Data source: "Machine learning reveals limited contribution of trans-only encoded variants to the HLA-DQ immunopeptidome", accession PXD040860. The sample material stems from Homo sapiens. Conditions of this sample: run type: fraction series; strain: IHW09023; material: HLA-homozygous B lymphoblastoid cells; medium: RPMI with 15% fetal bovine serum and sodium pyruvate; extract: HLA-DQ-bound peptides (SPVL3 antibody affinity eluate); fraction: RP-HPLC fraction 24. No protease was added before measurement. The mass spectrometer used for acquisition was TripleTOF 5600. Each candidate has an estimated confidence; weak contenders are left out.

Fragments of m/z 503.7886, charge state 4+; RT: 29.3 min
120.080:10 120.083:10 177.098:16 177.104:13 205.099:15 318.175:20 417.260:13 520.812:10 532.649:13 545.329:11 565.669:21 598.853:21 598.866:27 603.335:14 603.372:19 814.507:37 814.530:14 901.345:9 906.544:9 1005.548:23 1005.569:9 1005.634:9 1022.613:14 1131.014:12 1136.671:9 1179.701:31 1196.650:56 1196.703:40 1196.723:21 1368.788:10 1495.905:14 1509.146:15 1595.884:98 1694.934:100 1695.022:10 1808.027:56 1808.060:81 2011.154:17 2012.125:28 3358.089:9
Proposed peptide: GFLVVQGDPRELRLWAR (fairly high, 90%)
Mods: none
Intensity explained: 57%
Bonds covered: 7 of 16
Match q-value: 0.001
Taxon: Homo sapiens
Neutral mass: 2011.125 Da
Peaks accounted for:
imm(F): 120.08
a(2): 177.10
b(2): 205.10
b(3): 318.18
b(4): 417.26
y(13)+++: 532.65
y(4): 545.33
y(14)+++: 565.67
y(9)++: 598.85
y(15)+++: 603.34
y(6): 814.51
y(9)-NH3: 1179.70
y(9): 1196.70
y(11): 1368.79
y(13): 1595.88
y(14): 1694.93
y(15): 1808.03
precursor: 2012.13